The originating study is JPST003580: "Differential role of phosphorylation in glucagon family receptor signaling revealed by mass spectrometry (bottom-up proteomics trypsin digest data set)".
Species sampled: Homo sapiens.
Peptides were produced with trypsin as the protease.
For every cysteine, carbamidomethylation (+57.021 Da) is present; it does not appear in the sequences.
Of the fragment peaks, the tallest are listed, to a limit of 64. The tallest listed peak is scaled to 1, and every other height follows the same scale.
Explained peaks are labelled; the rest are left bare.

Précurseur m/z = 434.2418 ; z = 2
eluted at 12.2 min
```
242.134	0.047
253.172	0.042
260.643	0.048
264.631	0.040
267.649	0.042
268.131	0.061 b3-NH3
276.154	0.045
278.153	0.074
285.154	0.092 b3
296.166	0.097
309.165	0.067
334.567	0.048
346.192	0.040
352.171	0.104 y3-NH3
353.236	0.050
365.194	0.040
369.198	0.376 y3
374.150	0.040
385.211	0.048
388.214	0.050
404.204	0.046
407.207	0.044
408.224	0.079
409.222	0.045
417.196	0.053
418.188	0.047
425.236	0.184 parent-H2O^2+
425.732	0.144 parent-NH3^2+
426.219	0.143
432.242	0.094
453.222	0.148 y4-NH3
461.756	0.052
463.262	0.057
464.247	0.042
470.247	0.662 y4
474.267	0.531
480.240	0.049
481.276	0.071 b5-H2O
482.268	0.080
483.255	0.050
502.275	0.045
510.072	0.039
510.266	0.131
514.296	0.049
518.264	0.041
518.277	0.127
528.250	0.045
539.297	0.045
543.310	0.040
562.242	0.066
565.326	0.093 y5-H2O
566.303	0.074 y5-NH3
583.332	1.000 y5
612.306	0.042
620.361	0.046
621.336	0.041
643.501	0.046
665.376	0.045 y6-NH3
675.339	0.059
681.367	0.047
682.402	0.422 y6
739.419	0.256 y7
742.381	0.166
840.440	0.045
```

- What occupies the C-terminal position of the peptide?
  Arginine, R.

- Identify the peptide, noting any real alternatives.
  - QGVLTHGR, very strong

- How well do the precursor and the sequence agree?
  Taking 434.2434 as the calculated m/z, the error equals -3.7 ppm.

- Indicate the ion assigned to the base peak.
  m/z 583.332, ion y5, the last 5 residues (LTHGR), charge 1+.